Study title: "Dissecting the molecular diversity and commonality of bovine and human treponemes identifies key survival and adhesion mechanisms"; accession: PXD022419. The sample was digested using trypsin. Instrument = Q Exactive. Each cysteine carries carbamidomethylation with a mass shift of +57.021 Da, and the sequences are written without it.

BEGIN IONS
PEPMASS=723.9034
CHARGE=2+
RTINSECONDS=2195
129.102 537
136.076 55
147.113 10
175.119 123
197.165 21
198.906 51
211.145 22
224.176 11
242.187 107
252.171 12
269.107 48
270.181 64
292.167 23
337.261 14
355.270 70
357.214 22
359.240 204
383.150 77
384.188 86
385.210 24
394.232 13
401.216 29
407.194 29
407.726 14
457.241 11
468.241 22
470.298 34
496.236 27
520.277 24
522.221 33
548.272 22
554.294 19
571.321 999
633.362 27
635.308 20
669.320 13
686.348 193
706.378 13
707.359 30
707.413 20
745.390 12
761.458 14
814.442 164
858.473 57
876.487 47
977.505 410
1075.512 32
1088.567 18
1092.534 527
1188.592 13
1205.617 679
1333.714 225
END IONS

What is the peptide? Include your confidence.
IKIDYKDPDALR (99%)

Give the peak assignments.
136.076 imm(Y), 175.119 y1, 224.176 b2-H2O, 242.187 b2, 292.167 internal-YK, 337.261 b3-H2O, 355.270 b3, 357.214 internal-KID, 359.240 y3, 407.194 internal-DYK, 407.726 y7²⁺, 457.241 y4-NH3, 470.298 b4, 520.277 internal-KIDY, 522.221 internal-DYKD, 554.294 y5-NH3, 571.321 y5, 633.362 b5, 669.320 y6-NH3, 686.348 y6, 761.458 b6, 814.442 y7, 858.473 b7-H2O, 876.487 b7, 977.505 y8, 1075.512 y9-NH3, 1088.567 b9, 1092.534 y9, 1188.592 y10-NH3, 1205.617 y10, 1333.714 y11

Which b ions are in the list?
b2, b3, b4, b5, b6, b7 and b9.

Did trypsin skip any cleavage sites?
Yes: after K2 and K6 (2 in all).

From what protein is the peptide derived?
Small ribosomal subunit protein bS18 (rpsR, A0A0B7GW71, Treponema phagedenis), residues 47 to 58.